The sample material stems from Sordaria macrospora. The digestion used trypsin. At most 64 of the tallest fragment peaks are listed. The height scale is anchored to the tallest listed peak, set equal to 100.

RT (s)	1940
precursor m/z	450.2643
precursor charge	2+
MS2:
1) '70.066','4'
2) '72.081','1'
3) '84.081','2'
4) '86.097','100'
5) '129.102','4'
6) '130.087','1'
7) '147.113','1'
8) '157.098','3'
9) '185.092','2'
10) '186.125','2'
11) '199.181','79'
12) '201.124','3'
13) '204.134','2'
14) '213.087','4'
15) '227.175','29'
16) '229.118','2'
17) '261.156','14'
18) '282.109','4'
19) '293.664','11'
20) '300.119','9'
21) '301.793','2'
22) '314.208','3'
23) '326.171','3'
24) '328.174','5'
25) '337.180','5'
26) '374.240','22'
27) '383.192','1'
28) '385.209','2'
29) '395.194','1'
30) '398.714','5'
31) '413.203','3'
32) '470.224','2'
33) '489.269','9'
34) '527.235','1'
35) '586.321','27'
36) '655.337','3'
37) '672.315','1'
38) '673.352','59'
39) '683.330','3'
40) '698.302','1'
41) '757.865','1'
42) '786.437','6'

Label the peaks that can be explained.
immonium P (70.066), immonium K-NH3 (84.081), immonium L/I (86.097), y(1)-H2O (129.102), y(1)-NH3 (130.087), y(1) (147.113), internal SP-CO (157.098), internal SP (185.092), y(2)-H2O (186.125), a(2) (199.181), internal LS (201.124), y(2) (204.134), internal PD (213.087), b(2) (227.175), internal DL (229.118), y(3) (261.156), internal SPD-H2O (282.109), y(6)++ (293.664), internal SPD (300.119), b(3) (314.208), internal PDL (326.171), y(7)-H2O++ (328.174), y(7)++ (337.180), y(4) (374.240), internal PDLG (383.192), y(8)-NH3++ (385.209), internal LSPD (413.203), y(5) (489.269), y(6) (586.321), y(7)-H2O (655.337), y(7) (673.352), y(8) (786.437)

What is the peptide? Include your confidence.
LLSPDLGGK
Confidence: high

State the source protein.
homoisocitrate dehydrogenase (SMACR_00496, A0A8S9A0K1), residues 335 to 343.

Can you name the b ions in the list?
b2 and b3.

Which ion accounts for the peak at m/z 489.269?
m/z: 489.269 | Ion: y(5) | Description: the last 5 residues (DLGGK), charge 1+